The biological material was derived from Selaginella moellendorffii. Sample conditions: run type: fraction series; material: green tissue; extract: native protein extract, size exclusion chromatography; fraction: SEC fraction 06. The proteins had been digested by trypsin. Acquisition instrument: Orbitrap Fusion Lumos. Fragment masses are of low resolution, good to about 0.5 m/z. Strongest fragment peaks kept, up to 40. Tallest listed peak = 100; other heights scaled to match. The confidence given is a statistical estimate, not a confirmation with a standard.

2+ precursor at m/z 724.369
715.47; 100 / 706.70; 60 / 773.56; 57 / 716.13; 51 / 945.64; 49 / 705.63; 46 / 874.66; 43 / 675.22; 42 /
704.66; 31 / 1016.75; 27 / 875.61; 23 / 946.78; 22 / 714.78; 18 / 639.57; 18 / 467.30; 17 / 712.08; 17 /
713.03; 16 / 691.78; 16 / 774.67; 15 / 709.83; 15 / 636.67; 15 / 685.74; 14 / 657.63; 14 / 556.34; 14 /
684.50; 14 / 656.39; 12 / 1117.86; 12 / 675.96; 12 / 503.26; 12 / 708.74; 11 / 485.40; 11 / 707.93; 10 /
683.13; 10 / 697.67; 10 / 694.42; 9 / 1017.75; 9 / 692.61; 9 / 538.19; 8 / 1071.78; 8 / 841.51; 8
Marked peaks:
ion	m/z
y7	773.56
y8	874.66
y9	945.64
y10	1016.75
y11	1117.86
b6	503.26
b8	675.22
b12	1071.78
b6-18	485.40
b7-18	556.34
prec-18^2+	715.47
y7 M+1	774.67
y8 M+1	875.61
y9 M+1	946.78
y10 M+1	1017.75
Proposed sequence: ASTATAATPVAETEK, very strong, 99%
Monoisotopic mass: 1446.7202 Da
Bonds covered: 6 of 14
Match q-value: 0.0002
Order taken from the database: A1-A4, P9-E12, T13-K15